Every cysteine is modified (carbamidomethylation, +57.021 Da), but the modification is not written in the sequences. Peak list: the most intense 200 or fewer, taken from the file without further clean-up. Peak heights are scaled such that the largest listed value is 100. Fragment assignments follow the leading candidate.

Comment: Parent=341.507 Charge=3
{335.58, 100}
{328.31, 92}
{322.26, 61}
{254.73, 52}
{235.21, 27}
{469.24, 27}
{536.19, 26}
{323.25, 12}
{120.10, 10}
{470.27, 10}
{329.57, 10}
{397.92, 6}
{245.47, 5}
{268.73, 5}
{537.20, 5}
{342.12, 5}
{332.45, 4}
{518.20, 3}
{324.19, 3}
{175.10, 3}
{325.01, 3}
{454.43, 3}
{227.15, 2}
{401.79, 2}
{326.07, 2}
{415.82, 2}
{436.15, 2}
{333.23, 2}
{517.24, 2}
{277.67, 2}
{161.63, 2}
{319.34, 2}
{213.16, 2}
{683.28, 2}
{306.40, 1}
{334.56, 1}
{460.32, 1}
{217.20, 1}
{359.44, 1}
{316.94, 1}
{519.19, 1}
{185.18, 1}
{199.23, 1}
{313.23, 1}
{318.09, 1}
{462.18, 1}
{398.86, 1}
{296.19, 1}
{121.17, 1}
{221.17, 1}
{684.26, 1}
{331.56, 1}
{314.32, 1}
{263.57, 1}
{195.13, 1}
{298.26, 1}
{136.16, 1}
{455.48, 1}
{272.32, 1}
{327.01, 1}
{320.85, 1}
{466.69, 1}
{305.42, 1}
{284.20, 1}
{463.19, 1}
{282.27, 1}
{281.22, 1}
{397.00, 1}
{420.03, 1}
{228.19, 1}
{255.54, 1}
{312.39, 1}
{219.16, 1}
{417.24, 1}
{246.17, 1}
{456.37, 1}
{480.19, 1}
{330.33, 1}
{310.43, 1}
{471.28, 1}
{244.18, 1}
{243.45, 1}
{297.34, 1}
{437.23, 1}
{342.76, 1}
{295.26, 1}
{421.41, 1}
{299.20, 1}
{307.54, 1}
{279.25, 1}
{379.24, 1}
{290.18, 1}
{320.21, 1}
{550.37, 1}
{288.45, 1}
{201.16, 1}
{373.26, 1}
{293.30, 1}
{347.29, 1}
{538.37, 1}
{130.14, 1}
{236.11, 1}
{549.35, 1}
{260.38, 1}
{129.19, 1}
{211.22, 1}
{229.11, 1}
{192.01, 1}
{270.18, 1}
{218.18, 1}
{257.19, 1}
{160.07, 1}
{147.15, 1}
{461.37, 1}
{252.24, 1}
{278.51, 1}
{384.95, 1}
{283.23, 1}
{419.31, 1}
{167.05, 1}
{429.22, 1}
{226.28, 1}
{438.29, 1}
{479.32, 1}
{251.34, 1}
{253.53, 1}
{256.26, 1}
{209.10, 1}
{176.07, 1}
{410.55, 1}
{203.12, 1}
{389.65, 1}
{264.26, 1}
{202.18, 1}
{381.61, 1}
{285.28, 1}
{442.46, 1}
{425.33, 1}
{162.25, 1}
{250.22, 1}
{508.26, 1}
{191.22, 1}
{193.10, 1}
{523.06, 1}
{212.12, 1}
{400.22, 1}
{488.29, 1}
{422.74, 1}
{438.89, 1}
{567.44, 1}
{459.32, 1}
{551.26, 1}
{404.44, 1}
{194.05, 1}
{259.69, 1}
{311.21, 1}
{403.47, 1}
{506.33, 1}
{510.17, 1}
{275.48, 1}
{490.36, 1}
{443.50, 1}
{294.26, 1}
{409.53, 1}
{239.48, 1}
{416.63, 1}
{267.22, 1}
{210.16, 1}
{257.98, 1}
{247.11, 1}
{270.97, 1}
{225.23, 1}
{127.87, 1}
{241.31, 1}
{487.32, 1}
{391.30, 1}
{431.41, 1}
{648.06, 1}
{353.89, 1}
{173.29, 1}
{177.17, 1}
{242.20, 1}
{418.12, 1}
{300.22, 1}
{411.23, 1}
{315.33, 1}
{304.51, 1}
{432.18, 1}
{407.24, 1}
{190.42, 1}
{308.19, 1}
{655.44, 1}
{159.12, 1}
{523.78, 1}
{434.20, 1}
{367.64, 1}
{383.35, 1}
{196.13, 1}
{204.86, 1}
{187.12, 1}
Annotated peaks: 175.10 -> y1+ +R, 322.26 -> y2+ +F, 469.24 -> y3+ +F, 235.21 -> y3++, 328.31 -> y5++ +SV, 536.19 -> b5-H2O+, 268.73 -> b5-H2O++, 335.58 -> precursor-H2O+++, 120.10 -> F immonium, 470.27 -> y3+ M+1, 537.20 -> b5-H2O+ M+1
Proposed peptide: ETHSVFFR
Match probability: 0.95
Competing matches: none in contention
Modifications: none | Molecular formula: C47H67N13O13 | Monoisotopic mass: 1021.4981 Da | Bonds covered: 4 of 7 | Order not fixed by the main ion series: E1-H3, S4-V5

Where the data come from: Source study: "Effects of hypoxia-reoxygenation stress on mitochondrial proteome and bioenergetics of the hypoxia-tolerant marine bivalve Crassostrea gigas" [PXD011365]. Biological source: Magallana gigas. Experimental condition: material: gill mitochondria; extract: phosphoprotein-enriched mitochondrial proteins. The protease used was trypsin. Fragment tolerance: 0.5 m/z.